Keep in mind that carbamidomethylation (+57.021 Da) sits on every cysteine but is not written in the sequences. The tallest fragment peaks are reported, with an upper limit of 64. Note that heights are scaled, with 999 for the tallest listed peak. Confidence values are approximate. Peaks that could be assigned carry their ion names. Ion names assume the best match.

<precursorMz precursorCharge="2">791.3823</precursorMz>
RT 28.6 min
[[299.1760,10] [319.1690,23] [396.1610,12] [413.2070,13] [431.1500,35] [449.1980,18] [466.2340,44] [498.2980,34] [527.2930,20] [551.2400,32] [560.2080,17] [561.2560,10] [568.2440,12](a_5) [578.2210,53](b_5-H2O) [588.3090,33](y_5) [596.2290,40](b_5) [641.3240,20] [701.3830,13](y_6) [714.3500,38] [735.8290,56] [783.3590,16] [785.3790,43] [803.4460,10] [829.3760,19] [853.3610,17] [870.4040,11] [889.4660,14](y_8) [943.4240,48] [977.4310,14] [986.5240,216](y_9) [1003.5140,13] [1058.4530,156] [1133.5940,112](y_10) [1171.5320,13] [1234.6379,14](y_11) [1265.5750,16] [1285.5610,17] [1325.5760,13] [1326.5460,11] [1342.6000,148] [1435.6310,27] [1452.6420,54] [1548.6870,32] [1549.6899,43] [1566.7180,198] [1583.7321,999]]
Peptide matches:
* ESMTFPSTLSPTQR: 90%
Modified residues: none
Molecular formula: C67H108N18O24S
Monoisotopic mass: 1580.7505 Da
Error: -0.3 ppm
Cleavages seen: 6 of 13
Source protein: R3H domain protein (PDIGIT_LOCUS6421, A0A9W4UBQ0)
Species: Periconia digitata
Neutral mass: 1580.750 Da
Stretches of unproven order: E1-M3, S7-T8, S10-R14

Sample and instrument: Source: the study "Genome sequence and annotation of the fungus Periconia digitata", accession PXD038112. Biological source: Periconia digitata. Sample details: strain: Y3 (CNCM I-4278); material: mycelium. Enzymatic digestion was performed using trypsin. Acquired on timsTOF Pro.